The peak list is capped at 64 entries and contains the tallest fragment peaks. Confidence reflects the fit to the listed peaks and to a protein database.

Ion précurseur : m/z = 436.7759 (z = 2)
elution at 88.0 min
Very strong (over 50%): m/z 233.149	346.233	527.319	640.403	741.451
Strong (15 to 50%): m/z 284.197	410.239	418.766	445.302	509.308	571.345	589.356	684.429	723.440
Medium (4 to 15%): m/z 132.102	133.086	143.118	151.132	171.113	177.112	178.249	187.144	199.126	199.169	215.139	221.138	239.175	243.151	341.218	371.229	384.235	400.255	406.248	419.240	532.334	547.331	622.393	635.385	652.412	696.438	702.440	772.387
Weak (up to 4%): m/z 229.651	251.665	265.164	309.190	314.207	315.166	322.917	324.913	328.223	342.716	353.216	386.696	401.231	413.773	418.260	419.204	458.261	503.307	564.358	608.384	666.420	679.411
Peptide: GLLGSVLTI, probability 99%
Formula: C40H73N9O12
Calculated mass: 871.5379 Da
Matched intensity: 75%
Bonds covered: 7 of 8
From protein: Nuclear receptor-interacting protein 1 (NRIP1, P48552)
Position in protein: 1145-1153
Order taken from the database: G1-L2
What each peak is: [(132.102, "y1"), (233.149, "y2"), (346.233, "y3"), (445.302, "y4"), (532.334, "y5"), (589.356, "y6"), (702.440, "y7"), (171.113, "b2"), (284.197, "b3"), (341.218, "b4"), (527.319, "b6"), (640.403, "b7"), (741.451, "b8"), (215.139, "y2-H2O"), (328.223, "y3-H2O"), (571.345, "y6-H2O"), (684.429, "y7-H2O"), (410.239, "b5-H2O"), (509.308, "b6-H2O"), (622.393, "b7-H2O"), (723.440, "b8-H2O"), (143.118, "a2"), (314.207, "internal VLT"), (371.229, "internal LLGS")]

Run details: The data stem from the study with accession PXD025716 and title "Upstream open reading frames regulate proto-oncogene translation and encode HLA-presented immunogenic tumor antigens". The sample is from Homo sapiens. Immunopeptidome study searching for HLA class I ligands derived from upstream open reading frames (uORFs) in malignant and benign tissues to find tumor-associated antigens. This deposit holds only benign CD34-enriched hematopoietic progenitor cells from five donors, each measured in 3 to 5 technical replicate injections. Sample details: material: CD34-enriched hematopoietic progenitor cells from mobilized blood; clinical group: benign (no hematological malignancy); extract: HLA class I peptides (W6/32 immunoaffinity); method: nano-LC-MS/MS, Orbitrap Fusion Lumos, CID, positive. No protease step here; the peptides were measured undigested. Ions fragmented via CID.